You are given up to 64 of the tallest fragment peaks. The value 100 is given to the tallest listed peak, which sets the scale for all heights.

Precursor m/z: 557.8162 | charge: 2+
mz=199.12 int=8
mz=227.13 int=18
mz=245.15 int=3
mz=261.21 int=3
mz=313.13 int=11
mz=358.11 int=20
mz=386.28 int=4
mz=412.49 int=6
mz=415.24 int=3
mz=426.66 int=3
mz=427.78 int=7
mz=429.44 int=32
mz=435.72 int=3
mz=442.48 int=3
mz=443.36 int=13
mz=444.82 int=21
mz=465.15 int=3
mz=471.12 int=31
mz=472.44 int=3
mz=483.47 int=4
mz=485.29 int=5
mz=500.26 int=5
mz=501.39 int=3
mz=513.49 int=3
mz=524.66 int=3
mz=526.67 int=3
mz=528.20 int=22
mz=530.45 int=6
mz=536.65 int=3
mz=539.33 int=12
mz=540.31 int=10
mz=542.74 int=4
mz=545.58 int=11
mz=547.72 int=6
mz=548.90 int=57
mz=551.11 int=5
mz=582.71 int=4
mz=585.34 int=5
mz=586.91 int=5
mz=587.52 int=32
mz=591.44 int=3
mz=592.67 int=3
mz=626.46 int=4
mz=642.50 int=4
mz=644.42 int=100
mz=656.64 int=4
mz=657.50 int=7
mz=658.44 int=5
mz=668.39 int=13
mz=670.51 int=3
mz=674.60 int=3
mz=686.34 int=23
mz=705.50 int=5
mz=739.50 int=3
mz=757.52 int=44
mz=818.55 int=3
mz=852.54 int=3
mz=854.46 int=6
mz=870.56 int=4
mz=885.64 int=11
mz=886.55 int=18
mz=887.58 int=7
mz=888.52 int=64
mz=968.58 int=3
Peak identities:
| m/z | ion |
|---|---|
| 261.21 | y2+ +NK |
| 429.44 | y4+ +PA |
| 530.45 | y5+ +T |
| 587.52 | y6+ +G |
| 644.42 | y7+ +G |
| 757.52 | y8+ +L |
| 888.52 | y9+ +M |
| 444.82 | y9++ |
| 227.13 | b2+ +IL |
| 358.11 | b3+ +M |
| 471.12 | b4+ +L |
| 528.20 | b5+ +G |
| 585.34 | b6+ +G |
| 686.34 | b7+ +T |
| 854.46 | b9+ +PA |
| 968.58 | b10+ +N |
| 626.46 | y7-H2O+ |
| 739.50 | y8-H2O+ |
| 870.56 | y9-H2O+ |
| 668.39 | b7-H2O+ |
| 199.12 | a2+ |
| 443.36 | a4+ |
| 548.90 | precursor-H2O++ |
Suggested sequence: ILMLGGTPANK
Estimated probability: 0.99
PTMs: none
Formula: C49H87N13O14S
Precursor mass error: -3.4 ppm
Matched intensity: 72%

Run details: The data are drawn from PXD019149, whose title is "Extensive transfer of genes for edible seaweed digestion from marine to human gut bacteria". Biological source: Bacteroides thetaiotaomicron. Sample details: strain: 3731. Protein digestion was performed with trypsin. Setup: LTQ Orbitrap Classic, CID. Fragment tolerance: 0.5 m/z.